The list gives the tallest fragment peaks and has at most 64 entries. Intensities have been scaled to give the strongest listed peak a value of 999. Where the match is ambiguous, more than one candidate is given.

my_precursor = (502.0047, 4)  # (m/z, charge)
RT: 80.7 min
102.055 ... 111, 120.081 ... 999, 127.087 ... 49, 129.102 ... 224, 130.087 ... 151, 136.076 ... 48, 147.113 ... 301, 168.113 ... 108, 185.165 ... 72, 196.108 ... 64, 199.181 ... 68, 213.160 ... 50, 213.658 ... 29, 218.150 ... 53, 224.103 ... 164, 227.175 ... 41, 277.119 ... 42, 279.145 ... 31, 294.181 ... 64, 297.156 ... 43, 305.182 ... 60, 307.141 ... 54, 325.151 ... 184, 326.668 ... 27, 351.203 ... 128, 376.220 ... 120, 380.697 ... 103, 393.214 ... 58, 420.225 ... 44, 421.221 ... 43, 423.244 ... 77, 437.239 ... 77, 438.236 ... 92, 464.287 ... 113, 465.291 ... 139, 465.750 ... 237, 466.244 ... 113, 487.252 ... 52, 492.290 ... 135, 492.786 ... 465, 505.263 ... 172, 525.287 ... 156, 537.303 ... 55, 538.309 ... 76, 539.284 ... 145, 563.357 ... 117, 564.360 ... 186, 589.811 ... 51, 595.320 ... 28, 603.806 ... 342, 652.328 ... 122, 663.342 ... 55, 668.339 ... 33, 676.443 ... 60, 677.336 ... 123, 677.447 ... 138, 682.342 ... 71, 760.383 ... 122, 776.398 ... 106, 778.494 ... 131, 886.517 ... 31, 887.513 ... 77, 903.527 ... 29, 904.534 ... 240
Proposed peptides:
#1 GRQLAD[-18.0106]HLGFEFFEASAK (confidence 80%)
Neutral mass: 2003.990 Da
Peaks accounted for:
102.055 ... 111 "imm E", 120.081 ... 999 "imm F", 127.087 ... 49 "?", 129.102 ... 224 "y1-H2O", 130.087 ... 151 "y1-NH3", 136.076 ... 48 "?", 147.113 ... 301 "y1", 168.113 ... 108 "?", 185.165 ... 72 "?", 196.108 ... 64 "?", 199.181 ... 68 "?", 213.160 ... 50 "?", 213.658 ... 29 "?", 218.150 ... 53 "y2", 224.103 ... 164 "?", 227.175 ... 41 "?", 277.119 ... 42 "int FE", 279.145 ... 31 "?", 294.181 ... 64 "?", 297.156 ... 43 "?", 305.182 ... 60 "y3", 307.141 ... 54 "?", 325.151 ... 184 "?", 326.668 ... 27 "y6²⁺", 351.203 ... 128 "?", 376.220 ... 120 "y4", 380.697 ... 103 "b7²⁺", 393.214 ... 58 "?", 420.225 ... 44 "?", 421.221 ... 43 "?", 423.244 ... 77 "?", 437.239 ... 77 "b8²⁺", 438.236 ... 92 "?", 464.287 ... 113 "?", 465.291 ... 139 "?", 465.750 ... 237 "b9²⁺", 466.244 ... 113 "?", 487.252 ... 52 "y5-H2O", 492.290 ... 135 "?", 492.786 ... 465 "?", 505.263 ... 172 "y5", 525.287 ... 156 "?", 537.303 ... 55 "?", 538.309 ... 76 "?", 539.284 ... 145 "b10²⁺", 563.357 ... 117 "?", 564.360 ... 186 "?", 589.811 ... 51 "?", 595.320 ... 28 "?", 603.806 ... 342 "b11²⁺", 652.328 ... 122 "y6", 663.342 ... 55 "?", 668.339 ... 33 "b12-H2O²⁺", 676.443 ... 60 "?", 677.336 ... 123 "b12²⁺", 677.447 ... 138 "?", 682.342 ... 71 "?", 760.383 ... 122 "b7", 776.398 ... 106 "?", 778.494 ... 131 "?", 886.517 ... 31 "?", 887.513 ... 77 "?", 903.527 ... 29 "?", 904.534 ... 240 "?"

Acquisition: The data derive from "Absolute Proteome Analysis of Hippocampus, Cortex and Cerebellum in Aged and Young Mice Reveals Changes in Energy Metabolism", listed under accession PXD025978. The sample derives from Mus musculus. The sample: strain: C57BL/10J; extract: SDS lysate, MED FASP LysC and trypsin digest. Enzyme used for proteolysis: trypsin. Run on Q Exactive HF, fragmented with HCD.